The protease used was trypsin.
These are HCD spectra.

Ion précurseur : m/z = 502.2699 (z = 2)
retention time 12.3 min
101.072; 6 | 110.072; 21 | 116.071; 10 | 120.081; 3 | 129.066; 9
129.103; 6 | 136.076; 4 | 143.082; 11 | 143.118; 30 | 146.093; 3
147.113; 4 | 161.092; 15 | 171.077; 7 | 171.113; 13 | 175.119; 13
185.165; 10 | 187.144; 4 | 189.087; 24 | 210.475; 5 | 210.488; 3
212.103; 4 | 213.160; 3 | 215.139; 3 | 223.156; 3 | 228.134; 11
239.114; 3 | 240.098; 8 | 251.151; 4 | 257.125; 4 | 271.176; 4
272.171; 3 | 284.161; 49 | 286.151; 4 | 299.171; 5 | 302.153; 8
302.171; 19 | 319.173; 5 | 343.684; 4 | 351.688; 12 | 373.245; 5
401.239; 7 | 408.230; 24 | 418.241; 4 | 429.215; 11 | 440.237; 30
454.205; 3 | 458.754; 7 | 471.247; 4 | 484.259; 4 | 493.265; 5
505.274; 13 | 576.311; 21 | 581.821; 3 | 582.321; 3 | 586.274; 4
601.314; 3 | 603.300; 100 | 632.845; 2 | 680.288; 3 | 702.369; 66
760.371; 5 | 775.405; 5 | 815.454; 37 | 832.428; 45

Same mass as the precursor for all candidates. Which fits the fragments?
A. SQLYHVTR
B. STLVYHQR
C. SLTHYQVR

The answer is STLVYHQR, option B. b and y ion matches: 2 for A, 12 for B and 5 for C.

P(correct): 98%
Ion assignments:
- Q immonium, 101.07
- H immonium, 110.07
- Y immonium, 136.08
- a2, 161.09
- b2-H2O, 171.08
- y1, 175.12
- int LV-CO, 185.17
- int TL-CO, 187.14
- b2, 189.09
- int LV, 213.16
- int TL, 215.14
- b3-H2O, 284.16
- y2-NH3, 286.15
- y4²⁺, 302.15
- b3, 302.17
- y5²⁺, 351.69
- a4, 373.25
- b4, 401.24
- y6²⁺, 408.23
- y3, 440.24
- y7²⁺, 458.75
- parent-H2O²⁺, 493.27
- y4-NH3, 586.27
- y4, 603.30
- y5, 702.37
- y6, 815.45